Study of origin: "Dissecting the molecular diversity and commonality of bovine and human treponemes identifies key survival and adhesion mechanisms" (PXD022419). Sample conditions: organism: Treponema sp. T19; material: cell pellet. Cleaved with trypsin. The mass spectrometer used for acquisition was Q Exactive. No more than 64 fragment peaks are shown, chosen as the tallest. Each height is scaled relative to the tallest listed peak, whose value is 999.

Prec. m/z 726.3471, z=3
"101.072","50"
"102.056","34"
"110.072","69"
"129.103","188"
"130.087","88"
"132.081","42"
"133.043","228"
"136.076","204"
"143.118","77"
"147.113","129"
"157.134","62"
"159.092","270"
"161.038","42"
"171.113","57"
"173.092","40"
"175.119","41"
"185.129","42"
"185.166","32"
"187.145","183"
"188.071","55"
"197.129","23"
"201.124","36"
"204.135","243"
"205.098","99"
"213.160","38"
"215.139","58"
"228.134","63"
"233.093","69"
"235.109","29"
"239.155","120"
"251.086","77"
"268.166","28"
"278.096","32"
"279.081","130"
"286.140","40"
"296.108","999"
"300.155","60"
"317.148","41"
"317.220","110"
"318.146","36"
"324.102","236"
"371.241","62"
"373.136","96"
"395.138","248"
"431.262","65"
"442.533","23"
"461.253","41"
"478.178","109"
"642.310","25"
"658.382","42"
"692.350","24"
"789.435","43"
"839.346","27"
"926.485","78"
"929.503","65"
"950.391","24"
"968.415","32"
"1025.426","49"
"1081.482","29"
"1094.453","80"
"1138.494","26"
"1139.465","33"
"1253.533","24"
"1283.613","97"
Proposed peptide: C[+57.0215]YATIGEVGNADHMNINLGK
Match probability: 99%
PTMs: carbamidomethylation on C1
Calculated mass: 2176.0041 Da
Share of listed intensity explained: 66%
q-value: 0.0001
Neutral mass: 2176.019 Da
Matched peaks:
- immonium E, 102.056
- immonium H, 110.072
- y1-H2O, 129.103
- y1-NH3, 130.087
- a1, 133.043
- immonium Y, 136.076
- int. IG-CO, 143.118
- y1, 147.113
- int. IG, 171.113
- int. AT, 173.092
- int. TI-CO, 187.145
- int. TI-H2O, 197.129
- y2, 204.135
- int. TI, 215.139
- int. NI, 228.134
- int. YA, 235.109
- int. GEV, 286.140
- a2, 296.108
- int. IGE, 300.155
- y3, 317.220
- b2, 324.102
- b3, 395.138
- y4, 431.262
- b4-H2O, 478.178
- y12++, 642.310
- y6, 658.382
- y7, 789.435
- y8, 926.485
- y12, 1283.613